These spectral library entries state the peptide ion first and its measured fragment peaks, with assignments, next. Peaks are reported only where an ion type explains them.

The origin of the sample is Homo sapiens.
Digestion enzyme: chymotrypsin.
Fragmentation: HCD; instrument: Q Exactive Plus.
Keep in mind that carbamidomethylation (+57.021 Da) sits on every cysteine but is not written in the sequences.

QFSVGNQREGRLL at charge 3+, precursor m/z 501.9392
101.071 47 a1;
102.055 47 E immonium;
120.081 357 F immonium;
129.112 16 R immonium;
132.102 50 y1;
159.113 139 int(SV-CO);
187.108 36 int(SV);
248.139 92 a2;
258.123 52 b2-H2O;
259.107 37 b2-NH3;
276.134 28 b2;
345.156 15 b3-H2O;
346.138 53 b3-NH3;
436.256 18 y7++;
458.308 35 y4;
493.281 62 y8++;
495.935 756 parent-H2O+++;
513.282 57 y9-NH3++;
521.791 999 y9++;
571.325 260 y10++;
587.352 35 y5;
605.842 32 y11-H2O++;
606.329 47 y11-NH3++;
614.842 875 y11++;
688.376 122 y12++;
1025.547 22 y9-NH3
Est. probability: 0.99

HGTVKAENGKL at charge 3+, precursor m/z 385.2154
101.108 24 K immonium;
102.055 52 E immonium;
110.072 999 H immonium;
131.082 22 int(GT-CO);
132.102 306 y1;
159.076 27 int(GT);
167.093 33 a2;
173.093 97 int(AE-CO);
186.124 195 int(GK);
195.088 353 b2;
201.088 96 int(AE);
228.170 32 int(VK);
260.198 52 y2;
278.125 72 b3-H2O;
288.666 93 b6-H2O++;
296.135 244 b3;
297.672 131 b6++;
300.166 75 int(NGK);
317.218 77 y3;
362.192 57 b7++;
367.207 90 a4;
371.709 34 y7-NH3++;
372.152 35 int(AENG);
377.194 116 b4-H2O;
379.211 94 parent-H2O+++;
379.541 197 parent-NH3+++;
395.205 263 b4;
431.260 90 y4;
438.718 31 b9-H2O++;
439.215 38 b9-NH3++;
447.724 64 b9++;
499.781 38 y10-H2O++;
503.262 45 b10-NH3++;
508.790 47 y10++;
511.773 196 b10++;
523.299 59 b5;
542.292 87 y5-H2O;
560.305 62 y5;
576.323 36 b6-H2O;
614.317 44 y6-NH3;
631.340 161 y6;
759.430 43 y7;
837.412 24 b8;
894.435 37 b9
Est. probability: 0.99